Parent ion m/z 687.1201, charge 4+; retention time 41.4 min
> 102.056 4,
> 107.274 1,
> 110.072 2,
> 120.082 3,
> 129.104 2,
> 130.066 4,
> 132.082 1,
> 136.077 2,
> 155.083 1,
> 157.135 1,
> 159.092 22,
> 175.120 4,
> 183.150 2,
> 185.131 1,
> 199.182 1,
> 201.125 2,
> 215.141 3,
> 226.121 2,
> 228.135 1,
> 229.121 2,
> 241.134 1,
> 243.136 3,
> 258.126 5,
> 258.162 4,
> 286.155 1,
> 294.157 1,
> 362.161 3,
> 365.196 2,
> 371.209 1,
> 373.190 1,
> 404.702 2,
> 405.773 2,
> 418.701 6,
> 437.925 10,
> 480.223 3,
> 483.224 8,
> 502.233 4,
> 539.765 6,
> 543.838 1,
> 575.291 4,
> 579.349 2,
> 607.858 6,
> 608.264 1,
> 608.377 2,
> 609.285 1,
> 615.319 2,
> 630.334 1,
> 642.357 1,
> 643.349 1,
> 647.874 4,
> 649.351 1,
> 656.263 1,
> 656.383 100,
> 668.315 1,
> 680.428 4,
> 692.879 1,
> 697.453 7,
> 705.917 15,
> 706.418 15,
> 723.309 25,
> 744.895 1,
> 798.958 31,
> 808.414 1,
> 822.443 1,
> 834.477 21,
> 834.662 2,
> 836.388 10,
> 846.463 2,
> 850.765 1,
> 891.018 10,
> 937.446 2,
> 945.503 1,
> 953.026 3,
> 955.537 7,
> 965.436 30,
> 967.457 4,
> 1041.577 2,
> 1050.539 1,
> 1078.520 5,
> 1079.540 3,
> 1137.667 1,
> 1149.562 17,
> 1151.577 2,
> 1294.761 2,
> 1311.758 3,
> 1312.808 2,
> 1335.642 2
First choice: HGVADQDIEIAWVPGAFEIPVVARR (99%)
Modifications: none | Precursor error: +4.2 ppm | Share of listed intensity explained: 88% | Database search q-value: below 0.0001 | Protein match: 6,7-dimethyl-8-ribityllumazine synthase (ribH, A0A1M6KFX8) | Residues: 42-66 | Neutral mass: 2744.451 Da | Stretches of unproven order: H1-V3, Q6-D7, A16-E18, P20-R24
Explained peaks: immonium E = 102.056, immonium H = 110.072, immonium F = 120.082, internal-PG = 155.083, internal-IA-CO = 157.135, immonium W = 159.092, y1 = 175.120, internal-IA = 185.131, internal-DI-CO = 201.125, internal-IE-CO = 215.141, internal-PGA = 226.121, internal-GVA = 228.135, internal-DI = 229.121, internal-IE = 243.136, internal-AW = 258.126, internal-WV-CO = 258.162, internal-WV = 286.155, b3 = 294.157, b7 2+ = 362.161, b4 = 365.196, internal-IAW = 371.209, internal-PGAF = 373.190, y7 2+ = 405.773, b8 2+ = 418.701, y12 3+ = 437.925, b5 = 480.223, b9 2+ = 483.224, internal-PGAFE = 502.233, b10 2+ = 539.765, b11 2+ = 575.291, y10 2+ = 579.349, y11 2+ = 607.858, internal-PGAFEI = 615.319, y12-NH3 2+ = 647.874, y12 2+ = 656.383, b12 2+ = 668.315, y6-NH3 = 680.428, y6 = 697.453, y13 2+ = 705.917, y13 2+ isotope = 706.418, b7 = 723.309, y14 2+ = 798.958, y15 2+ = 834.477, b8 = 836.388, y16 2+ = 891.018, a9 = 937.446, y17 2+ = 955.537, b9 = 965.436, b10 = 1078.520, b11 = 1149.562, y12 = 1311.758, b12 = 1335.642

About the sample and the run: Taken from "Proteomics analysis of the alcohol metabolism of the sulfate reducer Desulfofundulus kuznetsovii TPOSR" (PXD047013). Taxonomy: Desulfofundulus sp. TPOSR. Proteins were proteolysed with trypsin. Note that the data were acquired on Orbitrap Exploris 480 with HCD fragmentation.